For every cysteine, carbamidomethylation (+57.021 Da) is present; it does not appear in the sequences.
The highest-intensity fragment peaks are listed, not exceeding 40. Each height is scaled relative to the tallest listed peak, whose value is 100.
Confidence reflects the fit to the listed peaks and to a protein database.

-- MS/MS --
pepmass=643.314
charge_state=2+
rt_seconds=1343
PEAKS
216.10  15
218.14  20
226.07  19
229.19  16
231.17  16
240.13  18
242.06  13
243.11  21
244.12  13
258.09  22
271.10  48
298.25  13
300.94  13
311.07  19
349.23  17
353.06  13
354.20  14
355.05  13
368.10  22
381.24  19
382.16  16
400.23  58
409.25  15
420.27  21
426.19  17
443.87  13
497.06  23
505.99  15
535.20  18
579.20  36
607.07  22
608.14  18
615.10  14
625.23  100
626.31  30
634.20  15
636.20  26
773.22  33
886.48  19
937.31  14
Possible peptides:
* GNVEIHTN(+0.98)AMAK - firm
Mods: deamidation on N8 | Formula: C53H88N16O19S | Calculated monoisotopic mass: 1284.6132 Da | Intensity explained: 38% | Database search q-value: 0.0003 | Protein's organism: Bacillus subtilis | Residues whose order the peaks leave open: N2-V3, A11-K12
Fragment ions: b4 400.23, b3 271.10, y7 773.22, y6 636.20, a3 243.11, y4 420.27, y2 218.14, y8 886.48, y5 535.20, y3 349.23, precursor-H2O 2+ 634.20, b9 937.31, y11 2+ 615.10, y8 2+ 443.87

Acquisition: Sample species: Bacillus subtilis subsp. subtilis NCIB 3610 = ATCC 6051 = DSM 10. Experimental condition: strain: NCIB 3610; material: pellicle biofilm cells; time: 28 h. Digest: trypsin. Ions fragmented via HCD. The fragment scans are low resolution (about ±0.5 m/z).